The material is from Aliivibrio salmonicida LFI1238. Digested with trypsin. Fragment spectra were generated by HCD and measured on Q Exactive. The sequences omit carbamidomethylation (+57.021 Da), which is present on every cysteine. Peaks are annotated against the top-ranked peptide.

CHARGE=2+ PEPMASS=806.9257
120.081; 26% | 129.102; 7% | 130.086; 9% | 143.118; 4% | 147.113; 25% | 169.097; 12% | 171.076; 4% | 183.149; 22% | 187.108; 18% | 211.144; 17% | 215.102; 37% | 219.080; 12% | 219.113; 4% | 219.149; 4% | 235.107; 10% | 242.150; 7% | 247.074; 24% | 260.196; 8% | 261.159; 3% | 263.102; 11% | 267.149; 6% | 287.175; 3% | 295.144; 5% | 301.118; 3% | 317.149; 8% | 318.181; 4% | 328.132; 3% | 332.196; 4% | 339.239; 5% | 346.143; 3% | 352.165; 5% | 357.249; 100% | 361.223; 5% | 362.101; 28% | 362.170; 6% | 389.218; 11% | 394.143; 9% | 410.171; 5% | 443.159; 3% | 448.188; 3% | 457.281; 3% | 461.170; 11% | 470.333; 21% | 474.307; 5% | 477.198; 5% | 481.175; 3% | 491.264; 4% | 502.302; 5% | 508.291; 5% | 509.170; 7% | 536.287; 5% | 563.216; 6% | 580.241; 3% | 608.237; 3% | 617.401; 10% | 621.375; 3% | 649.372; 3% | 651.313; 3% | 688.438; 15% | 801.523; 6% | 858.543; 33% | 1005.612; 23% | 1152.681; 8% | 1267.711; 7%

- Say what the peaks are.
  m/z 147.113: y1
m/z 260.196: y2
m/z 357.249: y3
m/z 470.333: y4
m/z 617.401: y5
m/z 688.438: y6
m/z 801.523: y7
m/z 858.543: y8
m/z 1005.612: y9
m/z 1152.681: y10
m/z 1267.711: y11
m/z 215.102: b2
m/z 346.143: b3
m/z 461.170: b4
m/z 608.237: b5
m/z 129.102: y1-H2O
m/z 130.086: y1-NH3
m/z 339.239: y3-H2O
m/z 328.132: b3-H2O
m/z 443.159: b4-H2O
m/z 187.108: a2
m/z 580.241: a5
m/z 183.149: int(LP-CO)
m/z 211.144: int(LP)
m/z 219.080: int(DM-CO)
m/z 219.113: int(AF)
m/z 235.107: int(DF-CO)
m/z 242.150: int(GLA)
m/z 247.074: int(DM)
m/z 261.159: int(FL)
m/z 263.102: int(DF)
m/z 267.149: int(FF-CO)
m/z 295.144: int(FF)
m/z 318.181: int(FGL)
m/z 332.196: int(LAF)
m/z 352.165: int(FFG)
m/z 362.101: int(DMD)
m/z 389.218: int(FGLA)
m/z 394.143: int(MDF)
m/z 410.171: int(DFF)
m/z 509.170: int(DMDF)
m/z 120.081: imm(F)

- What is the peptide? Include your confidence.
  VDMDFFGLAFLPIK
Confidence in the match: almost certain

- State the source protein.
  Exported protein (VSAL_II0969, B6ESN2), residues 258 to 271.